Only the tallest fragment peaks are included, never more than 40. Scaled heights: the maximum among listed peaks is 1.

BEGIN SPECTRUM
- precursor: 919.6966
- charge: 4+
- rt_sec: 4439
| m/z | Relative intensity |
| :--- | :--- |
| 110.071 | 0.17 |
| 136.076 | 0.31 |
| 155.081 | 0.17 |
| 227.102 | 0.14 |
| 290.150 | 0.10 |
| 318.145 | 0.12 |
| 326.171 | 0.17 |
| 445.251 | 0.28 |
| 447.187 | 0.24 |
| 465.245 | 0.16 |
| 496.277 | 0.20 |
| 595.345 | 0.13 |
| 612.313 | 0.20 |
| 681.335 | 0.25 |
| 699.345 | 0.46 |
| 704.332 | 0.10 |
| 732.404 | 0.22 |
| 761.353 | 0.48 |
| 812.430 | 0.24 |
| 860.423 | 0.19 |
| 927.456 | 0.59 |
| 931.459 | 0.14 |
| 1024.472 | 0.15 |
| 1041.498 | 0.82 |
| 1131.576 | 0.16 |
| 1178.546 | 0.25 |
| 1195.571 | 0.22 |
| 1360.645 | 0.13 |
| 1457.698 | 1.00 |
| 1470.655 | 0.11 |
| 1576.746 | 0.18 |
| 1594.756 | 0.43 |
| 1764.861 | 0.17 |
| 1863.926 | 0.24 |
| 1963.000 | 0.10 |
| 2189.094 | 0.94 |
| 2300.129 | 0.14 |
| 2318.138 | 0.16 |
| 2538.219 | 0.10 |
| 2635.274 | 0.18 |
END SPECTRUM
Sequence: [TMTpro]-C[Carbamidomethyl]FSIDNPGYEPEVVAVHPGGDTVAVGGSDGNVR (0.99)
PTMs: a TMTpro tag on the N-terminus and carbamidomethylation on C1; Monoisotopic mass: 3674.7596 Da; Intensity explained: 97%; Bonds covered: 22 of 32; From protein: WD repeat-containing protein 1 (Wdr1, Q5RKI0); Residues: 438-470; Observed mass: 3674.757 Da; Order taken from the database: P11-E12, A15-V16, G19-D21, T22-V23, G27-D29, G30-R33
Interpreted peaks:
y4: 445.251
y7 +GSD: 704.332
y8 +G: 761.353
y9 +V: 860.423
y10 +A: 931.459
y12 +TV: 1131.576
y15 +GGD: 1360.645
y16 +P: 1457.698
y17 +H: 1594.756
y19 +AV: 1764.861
y20 +V: 1863.926
y21 +V: 1963.000
y23 +PE: 2189.094
y24 +E: 2318.138
y26 +GY: 2538.219
y27 +P: 2635.274
b1 +[TMTpro]-C[Carbamidomethyl]: 465.245
b2 +F: 612.313
b3 +S: 699.345
b4 +I: 812.430
b5 +D: 927.456
b6 +N: 1041.498
b8 +PG: 1195.571
y17-H2O: 1576.746
y24-H2O: 2300.129
b3-H2O: 681.335
b6-NH3: 1024.472
b8-NH3: 1178.546
b10-NH3: 1470.655
internal PG: 155.081
internal EP: 227.102
internal PGY: 318.145
internal PEV: 326.171
internal PGYE: 447.187
internal PEVVA: 496.277
internal PEVVAV: 595.345
H immonium: 110.071
Y immonium: 136.076

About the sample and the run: Sample organism: Rattus norvegicus. Recorded for this sample: material: hippocampus; time: young adult (8 weeks old at start); tmt mix: ethanol gavage and water gavage rats; fraction: 16. The proteins had been digested by trypsin. Spectra from Q Exactive HF.